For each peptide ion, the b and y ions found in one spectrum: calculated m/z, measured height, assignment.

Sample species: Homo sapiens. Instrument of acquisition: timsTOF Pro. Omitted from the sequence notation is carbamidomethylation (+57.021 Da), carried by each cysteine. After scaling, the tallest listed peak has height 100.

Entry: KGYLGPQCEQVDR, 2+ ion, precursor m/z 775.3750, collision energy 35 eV
290.146 (100) y2
462.271 (44) b4
517.273 (32) y4
519.293 (60) b5
646.315 (46) y5
1031.458 (28) y8
1033.477 (23) b9
1088.479 (42) y9
1201.563 (35) y10
1364.626 (12) y11
1375.631 (14) b12
1421.648 (51) y12

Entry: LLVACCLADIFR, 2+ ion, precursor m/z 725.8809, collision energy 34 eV
227.175 (49) b2
326.244 (82) b3
397.281 (35) b4
435.271 (97) y3
550.298 (99) y4
557.312 (15) b5
621.336 (100) y5
717.342 (15) b6
734.420 (79) y6
894.450 (75) y7
1016.490 (65) b9
1054.481 (66) y8
1125.518 (96) y9
1129.574 (30) b10
1224.586 (45) y10
1337.670 (13) y11

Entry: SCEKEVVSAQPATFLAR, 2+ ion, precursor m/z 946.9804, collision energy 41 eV
359.240 (100) y3
377.113 (67) b3
505.208 (57) b4
506.309 (85) y4
634.250 (70) b5
733.319 (26) b6
775.446 (32) y7
832.387 (14) b7
903.505 (80) y8
919.419 (71) b8
974.542 (81) y9
990.456 (14) b9
1061.574 (70) y10
1118.515 (49) b10
1160.642 (17) y11
1259.711 (55) y12
1388.753 (36) y13

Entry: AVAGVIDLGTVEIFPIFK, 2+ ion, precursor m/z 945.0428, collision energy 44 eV
294.181 (52) y2
299.171 (81) b4
398.240 (100) b5
504.318 (57) y4
511.324 (65) b6
626.351 (63) b7
651.386 (49) y5
739.435 (25) b8
764.471 (10) y6
796.456 (10) b9
893.513 (25) y7
897.504 (58) b10
992.582 (59) y8
996.572 (58) b11
1093.629 (36) y9
1125.615 (55) b12
1150.651 (21) y10
1263.735 (11) y11
1378.762 (49) y12
1491.846 (10) y13
1590.914 (27) y14

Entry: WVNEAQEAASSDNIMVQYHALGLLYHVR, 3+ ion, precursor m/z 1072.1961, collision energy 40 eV
286.155 (40) b2
400.198 (81) b3
411.246 (47) y3
529.241 (44) b4
600.278 (12) b5
728.336 (29) b6
735.404 (63) y12^2
784.938 (100) y13^2
857.379 (51) b7
928.416 (28) b8
964.022 (93) y16^2
999.453 (15) b9
1086.485 (29) b10
1108.568 (51) y19^2
1144.086 (43) y20^2
1173.517 (32) b11
1178.679 (41) y10
1179.545 (99) b21^2
1179.605 (41) y21^2
1244.126 (25) y22^2
1264.597 (27) b23^2
1288.544 (36) b12
1308.155 (31) y23^2
1343.674 (13) y24^2
1465.217 (55) y26^2

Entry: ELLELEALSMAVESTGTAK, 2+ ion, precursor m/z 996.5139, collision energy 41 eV
319.198 (49) y3
356.218 (28) b3
376.219 (65) y4
477.267 (64) y5
485.261 (87) b4
564.299 (48) y6
598.345 (51) b5
693.341 (57) y7
727.387 (28) b6
792.410 (51) y8
798.424 (28) b7
863.447 (45) y9
911.508 (13) b8
994.487 (100) y10
998.540 (43) b9
1081.519 (93) y11
1129.581 (28) b10
1194.604 (28) y12
1200.618 (25) b11
1265.641 (75) y13
1394.683 (95) y14
1428.729 (13) b13
1507.767 (13) y15

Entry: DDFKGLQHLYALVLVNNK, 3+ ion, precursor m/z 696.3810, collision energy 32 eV
471.227 (86) b8^2
527.769 (76) b9^2
587.351 (27) y5
644.820 (100) b11^2
686.420 (56) y6
701.362 (57) b12^2
799.504 (36) y7
804.389 (51) b7
870.541 (62) y8
1033.604 (56) y9
1146.688 (23) y10
1288.632 (12) b11